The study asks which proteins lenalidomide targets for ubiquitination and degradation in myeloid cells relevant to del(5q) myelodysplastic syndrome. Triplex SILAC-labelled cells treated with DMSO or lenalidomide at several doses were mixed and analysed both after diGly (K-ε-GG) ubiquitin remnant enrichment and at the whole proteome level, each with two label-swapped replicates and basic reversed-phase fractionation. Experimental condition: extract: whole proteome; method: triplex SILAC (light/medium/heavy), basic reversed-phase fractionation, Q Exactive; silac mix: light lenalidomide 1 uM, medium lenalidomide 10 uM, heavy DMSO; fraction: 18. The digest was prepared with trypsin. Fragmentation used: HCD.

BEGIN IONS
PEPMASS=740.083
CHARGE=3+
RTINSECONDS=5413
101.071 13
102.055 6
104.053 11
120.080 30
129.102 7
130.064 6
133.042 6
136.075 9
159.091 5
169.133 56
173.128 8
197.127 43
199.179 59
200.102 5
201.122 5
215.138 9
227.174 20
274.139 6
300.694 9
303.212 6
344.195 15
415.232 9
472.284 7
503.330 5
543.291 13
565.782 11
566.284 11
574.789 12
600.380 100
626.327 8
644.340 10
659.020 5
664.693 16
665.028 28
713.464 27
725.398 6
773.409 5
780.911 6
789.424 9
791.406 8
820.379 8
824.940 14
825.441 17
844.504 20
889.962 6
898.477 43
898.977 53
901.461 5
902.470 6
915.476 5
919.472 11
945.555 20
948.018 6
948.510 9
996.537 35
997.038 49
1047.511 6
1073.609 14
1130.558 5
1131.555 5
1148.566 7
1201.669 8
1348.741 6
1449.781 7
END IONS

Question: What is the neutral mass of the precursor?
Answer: 2217.227 Da, obtained as 3 × (m/z − 1.00728).

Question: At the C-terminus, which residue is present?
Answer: Lysine, K.

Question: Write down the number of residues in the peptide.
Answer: 19 residues long.

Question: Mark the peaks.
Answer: 303.212 = y_2 +RK | 503.330 = y_4 +SI | 600.380 = y_5 +P | 300.694 = y_5^2+ | 713.464 = y_6 +L | 844.504 = y_7 +M | 945.555 = y_8 +T | 1073.609 = y_9 +Q | 1201.669 = y_10 +Q | 1348.741 = y_11 +F | 1449.781 = y_12 +T | 725.398 = y_12^2+ | 789.424 = y_13^2+ +Q | 824.940 = y_14^2+ +A | 898.477 = y_15^2+ +F | 948.018 = y_16^2+ +V | 996.537 = y_17^2+ +P | 664.693 = y_17^3+ | 227.174 = b_2 +LL | 129.102 = y_1-18 | 780.911 = y_13-17^2+ | 889.962 = y_15-17^2+ | 199.179 = a_2 | 169.133 = internal PV-28 | 173.128 = internal SI-28 | 197.127 = internal PV | 200.102 = internal AQ | 201.122 = internal SI | 344.195 = internal PVF | 415.232 = internal PVFA | 543.291 = internal PVFAQ | 644.340 = internal PVFAQT | 101.071 = imm Q | 104.053 = imm M | 120.080 = imm F | 665.028 = y_17^3+ isotope | 825.441 = y_14^2+ isotope | 898.977 = y_15^2+ isotope | 997.038 = y_17^2+ isotope

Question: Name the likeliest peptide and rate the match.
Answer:
  LLPVFAQTFQQTMLPSIRK (0.99)